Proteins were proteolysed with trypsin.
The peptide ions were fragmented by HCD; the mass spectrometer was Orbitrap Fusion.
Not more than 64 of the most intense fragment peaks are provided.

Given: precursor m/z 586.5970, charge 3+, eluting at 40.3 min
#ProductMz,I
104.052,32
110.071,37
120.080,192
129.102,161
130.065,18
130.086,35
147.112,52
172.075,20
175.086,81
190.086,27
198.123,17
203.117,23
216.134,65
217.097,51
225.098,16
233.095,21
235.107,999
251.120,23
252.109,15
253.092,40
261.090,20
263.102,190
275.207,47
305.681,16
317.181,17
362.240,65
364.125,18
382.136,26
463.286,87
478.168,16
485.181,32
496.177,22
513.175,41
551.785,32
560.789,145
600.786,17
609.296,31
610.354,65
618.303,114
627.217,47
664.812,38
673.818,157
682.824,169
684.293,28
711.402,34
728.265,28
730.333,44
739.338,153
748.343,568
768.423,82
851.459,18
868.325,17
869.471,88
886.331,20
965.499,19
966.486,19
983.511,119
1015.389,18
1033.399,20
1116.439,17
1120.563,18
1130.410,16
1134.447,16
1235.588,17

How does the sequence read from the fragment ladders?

The precursor sits at m/z 586.5970 with charge 3+, so the neutral mass is 1756.769 Da.

y-ion series, C-terminus onward, starting at 19.018 (water plus a proton):
y1 147.112: +128.094 = K
y2 275.207: +128.095 = K
y3 362.240: +87.033 = S
y4 463.286: +101.046 = T
y5 610.354: +147.068 = F
y6 711.402: +101.048 = T
y7 768.423: +57.021 = G
y8 869.471: +101.048 = T
y9 983.511: +114.040 = N
y10 1120.563: +137.052 = H
y11 1235.588: +115.025 = D
Intact peptide (MH+) less the final y ion: 522.19 = residues left unassigned

Combined: <522.19>DHNTGTFTSKK. These steps give only the mass of each gap.

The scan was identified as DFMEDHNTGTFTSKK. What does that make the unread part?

DFME weighs 522.178, for the gap of 522.19.
The peptide's calculated mass is 1756.773 Da.

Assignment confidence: high, 99%
Fragment annotation: 104.052 [immonium M] | 110.071 [immonium H] | 120.080 [immonium F] | 129.102 [y(1)-H2O] | 130.086 [y(1)-NH3] | 147.112 [y(1)] | 198.123 [internal-SK-H2O] | 216.134 [internal-SK] | 225.098 [internal-DH-CO] | 233.095 [internal-ME-CO] | 235.107 [a(2)] | 252.109 [internal-HN] | 253.092 [internal-DH] | 261.090 [internal-ME] | 263.102 [b(2)] | 275.207 [y(2)] | 305.681 [y(5)^2] | 317.181 [internal-TSK] | 362.240 [y(3)] | 364.125 [internal-EDH-H2O] | 382.136 [internal-EDH] | 463.286 [y(4)] | 496.177 [internal-EDHN] | 513.175 [internal-MEDH] | 551.785 [y(10)-H2O^2] | 560.789 [y(10)^2] | 609.296 [y(11)-H2O^2] | 610.354 [y(5)] | 618.303 [y(11)^2] | 673.818 [y(12)-H2O^2] | 682.824 [y(12)^2] | 711.402 [y(6)] | 739.338 [y(13)-H2O^2] | 748.343 [y(13)^2] | 768.423 [y(7)] | 851.459 [y(8)-H2O] | 869.471 [y(8)] | 965.499 [y(9)-H2O] | 966.486 [y(9)-NH3] | 983.511 [y(9)] | 1120.563 [y(10)] | 1130.410 [b(10)-H2O] | 1235.588 [y(11)]